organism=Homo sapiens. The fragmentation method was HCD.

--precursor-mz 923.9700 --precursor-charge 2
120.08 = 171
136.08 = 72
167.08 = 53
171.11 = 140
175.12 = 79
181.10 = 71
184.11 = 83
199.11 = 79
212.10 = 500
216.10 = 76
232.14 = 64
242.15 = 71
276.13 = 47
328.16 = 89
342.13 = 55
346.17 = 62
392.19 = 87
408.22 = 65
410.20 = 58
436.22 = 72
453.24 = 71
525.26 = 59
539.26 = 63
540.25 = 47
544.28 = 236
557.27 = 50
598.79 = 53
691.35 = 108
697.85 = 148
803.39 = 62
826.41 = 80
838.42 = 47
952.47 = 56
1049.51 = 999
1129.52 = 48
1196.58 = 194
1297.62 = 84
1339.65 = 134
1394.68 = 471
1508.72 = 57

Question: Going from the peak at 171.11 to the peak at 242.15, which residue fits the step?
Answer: The gap is 71.04, which matches alanine (A), residue mass 71.04.

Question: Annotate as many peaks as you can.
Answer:
| m/z | ion |
|---|---|
| 1049.51 | y9 |
| 212.10 | internal PN |
| 1394.68 | y12 |
| 544.28 | y5 |
| 1196.58 | y10 |
| 120.08 | immonium F |
| 697.85 | y12(2+) |
| 171.11 | b2 |
| 691.35 | y6 |
| 328.16 | internal PTF-H2O |
| 1297.62 | y11 |
| 184.11 | internal PN-CO |
| 175.12 | y1 |
| 199.11 | internal PT |
| 436.22 | b5-NH3 |
| 242.15 | b3 |
| 453.24 | b5 |
| 181.10 | internal PT-H2O |
| 346.17 | internal PTF |
| 803.39 | y14(2+) |
| 525.26 | y9(2+) |
| 410.20 | internal PNPT |
| 1508.72 | y13 |
| 952.47 | y8 |
| 598.79 | y10(2+) |
| 557.27 | internal PNPTF |
| 838.42 | y7 |

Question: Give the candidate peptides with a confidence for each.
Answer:
1. IGAPNPTFPNFFPNSAR	very strong

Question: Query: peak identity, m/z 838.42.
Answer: The peak at m/z 838.42 is assigned to y7, which represents the last 7 residues (FFPNSAR), charge 1+.

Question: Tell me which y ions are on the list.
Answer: y1, y5, y6, y7, y8, y9, y10, y11, y12, y13 and y14.

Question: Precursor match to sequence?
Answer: By calculation the m/z is 923.9654, which means an error of +5.0 ppm.